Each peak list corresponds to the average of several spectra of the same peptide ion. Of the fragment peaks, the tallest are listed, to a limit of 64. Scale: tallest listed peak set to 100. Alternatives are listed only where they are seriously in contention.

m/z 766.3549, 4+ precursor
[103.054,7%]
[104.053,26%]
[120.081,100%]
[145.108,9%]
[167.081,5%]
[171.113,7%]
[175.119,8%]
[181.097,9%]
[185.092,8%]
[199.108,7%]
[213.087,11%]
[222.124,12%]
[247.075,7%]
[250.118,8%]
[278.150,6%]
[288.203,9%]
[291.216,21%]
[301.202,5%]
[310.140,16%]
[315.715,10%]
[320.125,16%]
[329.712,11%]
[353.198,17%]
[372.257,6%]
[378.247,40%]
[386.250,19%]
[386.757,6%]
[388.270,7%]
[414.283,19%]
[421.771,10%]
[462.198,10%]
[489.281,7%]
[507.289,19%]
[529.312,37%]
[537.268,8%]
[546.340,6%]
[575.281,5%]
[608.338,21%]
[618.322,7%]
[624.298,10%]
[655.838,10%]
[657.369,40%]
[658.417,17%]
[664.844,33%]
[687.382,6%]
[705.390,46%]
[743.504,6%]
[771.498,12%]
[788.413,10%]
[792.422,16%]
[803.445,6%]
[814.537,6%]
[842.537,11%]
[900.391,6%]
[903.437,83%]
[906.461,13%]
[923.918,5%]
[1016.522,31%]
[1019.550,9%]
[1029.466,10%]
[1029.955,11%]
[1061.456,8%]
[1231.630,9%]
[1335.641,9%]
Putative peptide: (+144.10)-LGVDQMDLFGDMST(+79.97)PPDLNSPTESK(+144.10) - weak, 60% or (+144.10)-LGVDQMDLFGDMS(+79.97)TPPDLNSPTESK(+144.10) - weak, 40%
These differ only in where the modification sits.
Matched peaks for the first candidate: Imm-M at 104.053 | Imm-F at 120.081 | whole tag at 145.108 | SP-H2O internal at 167.081 | PT-CO internal at 171.113 | PT-H2O internal at 181.097 | SP internal at 185.092 | PT internal at 199.108 | PD internal at 213.087 | MD internal at 247.075 | y1 at 291.216 | PPD internal at 310.140 | FGD internal at 320.125 | y5++ at 353.198 | y2 at 378.247 | b3 at 414.283 | y3-H2O at 489.281 | y3 at 507.289 | b4 at 529.312 | PPDLN internal at 537.268 | y4 at 608.338 | PPDLNS internal at 624.298 | y11-H2O++ at 655.838 | b5 at 657.369 | y11++ at 664.844 | y5-H2O at 687.382 | y5 at 705.390 | b6 at 788.413 | y6 at 792.422 | b7 at 903.437 | y7 at 906.461 | b8 at 1016.522 | y8 at 1019.550 | y10 at 1231.630 | b11 at 1335.641

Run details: Sample species: Mus musculus. Fragmentation method: HCD.